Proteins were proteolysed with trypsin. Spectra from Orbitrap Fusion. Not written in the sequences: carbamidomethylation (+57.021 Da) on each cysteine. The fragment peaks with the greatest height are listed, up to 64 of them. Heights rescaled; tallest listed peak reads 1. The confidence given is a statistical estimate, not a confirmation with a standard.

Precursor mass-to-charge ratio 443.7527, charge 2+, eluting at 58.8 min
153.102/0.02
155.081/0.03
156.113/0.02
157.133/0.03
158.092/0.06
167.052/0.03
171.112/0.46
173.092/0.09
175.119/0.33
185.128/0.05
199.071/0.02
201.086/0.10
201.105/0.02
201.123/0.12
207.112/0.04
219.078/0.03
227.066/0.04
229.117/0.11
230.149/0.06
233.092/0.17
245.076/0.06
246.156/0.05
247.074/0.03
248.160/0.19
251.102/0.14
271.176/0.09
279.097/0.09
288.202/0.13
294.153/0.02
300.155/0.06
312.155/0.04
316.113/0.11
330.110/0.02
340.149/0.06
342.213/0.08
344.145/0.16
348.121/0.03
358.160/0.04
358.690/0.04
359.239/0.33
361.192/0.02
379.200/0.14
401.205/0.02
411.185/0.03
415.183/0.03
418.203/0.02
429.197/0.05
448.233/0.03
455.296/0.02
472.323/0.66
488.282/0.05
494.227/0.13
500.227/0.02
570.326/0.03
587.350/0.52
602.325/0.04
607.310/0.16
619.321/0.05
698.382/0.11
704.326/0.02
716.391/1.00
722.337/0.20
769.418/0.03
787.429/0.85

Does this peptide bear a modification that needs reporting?
No, nothing to report.

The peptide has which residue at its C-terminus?
Arginine, written R.

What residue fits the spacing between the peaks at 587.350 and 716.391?
The peaks are 129.041 apart, matching glutamate (E) with residue mass 129.043.

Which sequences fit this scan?
VAEDIALR, 99%

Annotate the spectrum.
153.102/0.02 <b2-H2O>
155.081/0.03 <unassigned>
156.113/0.02 <unassigned>
157.133/0.03 <int(IA-CO)>
158.092/0.06 <y1-NH3>
167.052/0.03 <unassigned>
171.112/0.46 <b2>
173.092/0.09 <int(AE-CO)>
175.119/0.33 <y1>
185.128/0.05 <int(IA)>
199.071/0.02 <unassigned>
201.086/0.10 <int(AE)>
201.105/0.02 <unassigned>
201.123/0.12 <int(DI-CO)>
207.112/0.04 <unassigned>
219.078/0.03 <unassigned>
227.066/0.04 <int(ED-H2O)>
229.117/0.11 <int(DI)>
230.149/0.06 <unassigned>
233.092/0.17 <unassigned>
245.076/0.06 <int(ED)>
246.156/0.05 <unassigned>
247.074/0.03 <unassigned>
248.160/0.19 <unassigned>
251.102/0.14 <unassigned>
271.176/0.09 <y2-NH3>
279.097/0.09 <unassigned>
288.202/0.13 <y2>
294.153/0.02 <unassigned>
300.155/0.06 <b3>
312.155/0.04 <unassigned>
316.113/0.11 <int(AED)>
330.110/0.02 <unassigned>
340.149/0.06 <int(EDI-H2O)>
342.213/0.08 <y3-NH3>
344.145/0.16 <unassigned>
348.121/0.03 <unassigned>
358.160/0.04 <int(EDI)>
358.690/0.04 <unassigned>
359.239/0.33 <y3>
361.192/0.02 <unassigned>
379.200/0.14 <unassigned>
401.205/0.02 <unassigned>
411.185/0.03 <unassigned>
415.183/0.03 <b4>
418.203/0.02 <unassigned>
429.197/0.05 <int(AEDI)>
448.233/0.03 <unassigned>
455.296/0.02 <y4-NH3>
472.323/0.66 <y4>
488.282/0.05 <unassigned>
494.227/0.13 <unassigned>
500.227/0.02 <unassigned>
570.326/0.03 <y5-NH3>
587.350/0.52 <y5>
602.325/0.04 <unassigned>
607.310/0.16 <unassigned>
619.321/0.05 <unassigned>
698.382/0.11 <y6-H2O>
704.326/0.02 <unassigned>
716.391/1.00 <y6>
722.337/0.20 <unassigned>
769.418/0.03 <y7-H2O>
787.429/0.85 <y7>
Apparently also in the isolation window: YDIDMTK/2 at m/z 443.20, with 248.16 y2 | 279.10 b2 | 379.20 y3 | 494.23 y4 | 607.31 y5 | 722.34 y6